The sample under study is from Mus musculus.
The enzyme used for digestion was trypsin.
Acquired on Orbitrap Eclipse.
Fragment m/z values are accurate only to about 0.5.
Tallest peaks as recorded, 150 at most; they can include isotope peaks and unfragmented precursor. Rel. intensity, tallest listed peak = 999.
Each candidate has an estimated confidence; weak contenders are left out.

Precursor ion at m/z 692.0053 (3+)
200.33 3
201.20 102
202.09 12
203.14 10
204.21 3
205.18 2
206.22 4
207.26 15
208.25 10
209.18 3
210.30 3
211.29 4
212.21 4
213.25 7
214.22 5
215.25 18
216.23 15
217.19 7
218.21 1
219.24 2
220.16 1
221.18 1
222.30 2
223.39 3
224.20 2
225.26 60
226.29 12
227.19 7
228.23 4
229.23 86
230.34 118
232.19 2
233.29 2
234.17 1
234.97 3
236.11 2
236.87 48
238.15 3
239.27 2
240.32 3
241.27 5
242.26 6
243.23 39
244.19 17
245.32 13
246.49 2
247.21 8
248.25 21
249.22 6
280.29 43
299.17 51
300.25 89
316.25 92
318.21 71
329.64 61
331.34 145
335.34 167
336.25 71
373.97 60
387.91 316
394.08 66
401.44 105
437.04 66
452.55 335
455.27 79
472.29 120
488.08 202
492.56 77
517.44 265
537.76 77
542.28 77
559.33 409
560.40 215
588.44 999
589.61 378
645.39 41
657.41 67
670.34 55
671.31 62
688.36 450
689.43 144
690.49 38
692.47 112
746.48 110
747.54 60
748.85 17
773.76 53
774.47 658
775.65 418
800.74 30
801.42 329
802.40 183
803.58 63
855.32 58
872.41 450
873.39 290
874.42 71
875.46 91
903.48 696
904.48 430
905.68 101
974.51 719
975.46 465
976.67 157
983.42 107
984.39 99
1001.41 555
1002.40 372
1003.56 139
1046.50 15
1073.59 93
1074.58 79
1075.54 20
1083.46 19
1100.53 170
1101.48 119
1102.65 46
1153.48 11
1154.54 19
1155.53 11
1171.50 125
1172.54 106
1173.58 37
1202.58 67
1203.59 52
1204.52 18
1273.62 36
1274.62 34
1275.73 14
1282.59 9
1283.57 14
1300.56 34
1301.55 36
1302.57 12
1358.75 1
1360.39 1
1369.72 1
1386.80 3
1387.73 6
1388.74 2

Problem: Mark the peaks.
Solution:
335.34 → y2
472.29 → y3
236.87 → y3²⁺
559.33 → y4
280.29 → y4²⁺
688.36 → y5
801.42 → y6
401.44 → y6²⁺
437.04 → y7²⁺
1001.41 → y8
1100.53 → y9
1171.50 → y10
1300.56 → y11
331.34 → b1
517.44 → b2
588.44 → b3
774.47 → b4
387.91 → b4²⁺
903.48 → b5
974.51 → b6
1073.59 → b7
1202.58 → b8
1273.62 → b9
318.21 → y2-NH3
455.27 → y3-NH3
670.34 → y5-H2O
671.31 → y5-NH3
746.48 → a4
875.46 → a5
872.41 → y7 or y14²⁺
589.61 → b3 M+1
689.43 → y5 M+1
775.65 → b4 M+1
802.40 → y6 M+1
904.48 → b5 M+1
975.46 → b6 M+1
1002.40 → y8 M+1
1074.58 → b7 M+1
1101.48 → y9 M+1
1172.54 → y10 M+1
1203.59 → b8 M+1
1274.62 → b9 M+1

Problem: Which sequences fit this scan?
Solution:
* [TMT6plex]-TWAWEAVEALESHC[Carbamidomethyl]R, probability 99%

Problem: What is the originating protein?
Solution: Mannosyl-oligosaccharide 1,2-alpha-mannosidase IA (Man1a1, P45700), residues 568 to 582; the same sequence is also encoded elsewhere (other genes: 1).